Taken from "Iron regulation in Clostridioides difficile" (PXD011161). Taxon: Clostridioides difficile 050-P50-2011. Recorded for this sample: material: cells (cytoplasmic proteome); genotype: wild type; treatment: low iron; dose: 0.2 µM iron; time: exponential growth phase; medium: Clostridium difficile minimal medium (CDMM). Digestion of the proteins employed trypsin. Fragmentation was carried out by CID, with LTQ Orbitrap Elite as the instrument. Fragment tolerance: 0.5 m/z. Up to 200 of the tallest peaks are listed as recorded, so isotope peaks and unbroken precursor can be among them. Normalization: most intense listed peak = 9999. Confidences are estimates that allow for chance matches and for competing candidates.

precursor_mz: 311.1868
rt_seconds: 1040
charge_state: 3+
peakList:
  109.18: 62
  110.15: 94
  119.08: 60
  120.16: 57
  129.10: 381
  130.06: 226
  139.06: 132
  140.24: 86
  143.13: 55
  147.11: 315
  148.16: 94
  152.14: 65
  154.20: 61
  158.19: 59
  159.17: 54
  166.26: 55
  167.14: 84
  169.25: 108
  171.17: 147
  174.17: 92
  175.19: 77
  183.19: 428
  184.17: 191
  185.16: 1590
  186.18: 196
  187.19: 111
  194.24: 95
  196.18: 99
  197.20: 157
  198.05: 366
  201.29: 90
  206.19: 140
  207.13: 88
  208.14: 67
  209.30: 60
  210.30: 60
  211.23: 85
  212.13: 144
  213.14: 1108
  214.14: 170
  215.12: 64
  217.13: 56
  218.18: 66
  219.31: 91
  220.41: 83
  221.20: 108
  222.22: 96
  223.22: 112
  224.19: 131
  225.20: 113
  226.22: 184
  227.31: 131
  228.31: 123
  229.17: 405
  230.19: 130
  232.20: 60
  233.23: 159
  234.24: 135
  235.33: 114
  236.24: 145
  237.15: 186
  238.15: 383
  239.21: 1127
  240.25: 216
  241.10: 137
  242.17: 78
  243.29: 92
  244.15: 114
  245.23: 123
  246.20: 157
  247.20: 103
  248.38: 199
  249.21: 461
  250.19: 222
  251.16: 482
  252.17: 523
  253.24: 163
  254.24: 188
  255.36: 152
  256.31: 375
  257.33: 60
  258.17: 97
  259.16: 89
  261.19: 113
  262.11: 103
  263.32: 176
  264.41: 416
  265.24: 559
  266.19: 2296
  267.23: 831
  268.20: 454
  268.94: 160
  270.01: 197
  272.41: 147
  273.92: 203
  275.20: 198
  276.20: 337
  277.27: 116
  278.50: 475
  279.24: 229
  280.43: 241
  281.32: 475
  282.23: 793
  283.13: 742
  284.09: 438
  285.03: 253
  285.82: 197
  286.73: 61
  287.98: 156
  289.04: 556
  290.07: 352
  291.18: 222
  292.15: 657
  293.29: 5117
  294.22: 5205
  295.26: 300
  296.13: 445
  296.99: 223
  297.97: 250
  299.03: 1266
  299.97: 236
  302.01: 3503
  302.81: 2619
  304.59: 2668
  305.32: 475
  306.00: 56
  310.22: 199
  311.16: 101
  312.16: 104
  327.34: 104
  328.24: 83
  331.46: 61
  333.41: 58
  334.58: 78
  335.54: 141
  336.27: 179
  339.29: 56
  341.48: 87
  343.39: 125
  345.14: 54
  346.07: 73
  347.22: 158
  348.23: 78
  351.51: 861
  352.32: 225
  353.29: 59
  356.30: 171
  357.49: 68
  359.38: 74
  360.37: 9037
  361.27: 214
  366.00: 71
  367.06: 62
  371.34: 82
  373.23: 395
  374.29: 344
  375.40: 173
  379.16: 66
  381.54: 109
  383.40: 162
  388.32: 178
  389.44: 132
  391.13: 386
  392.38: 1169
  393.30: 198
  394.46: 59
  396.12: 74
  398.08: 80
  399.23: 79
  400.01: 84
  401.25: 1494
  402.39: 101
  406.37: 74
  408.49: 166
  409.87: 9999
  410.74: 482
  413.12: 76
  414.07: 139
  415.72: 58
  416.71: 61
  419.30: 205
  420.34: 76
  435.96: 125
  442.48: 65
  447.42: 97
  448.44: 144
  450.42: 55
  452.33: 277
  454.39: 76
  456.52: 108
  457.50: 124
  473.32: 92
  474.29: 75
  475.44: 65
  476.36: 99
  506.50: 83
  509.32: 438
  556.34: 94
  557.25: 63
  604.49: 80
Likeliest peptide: IVDKELSK
Confidence: very likely
Could also be: none
Elemental formula: C41H74N10O14
Precursor mass error: -0.0 ppm
Explained intensity: 33%
Bond coverage: 4 of 7
Measured neutral mass: 930.539 Da
Residues whose order the peaks leave open: D3-E5, L6-S7
Fragment matches: [(147.11, "y1"), (185.16, "a2"), (213.14, "b2"), (293.29, "b5^2"), (360.37, "y6^2"), (409.87, "y7^2")]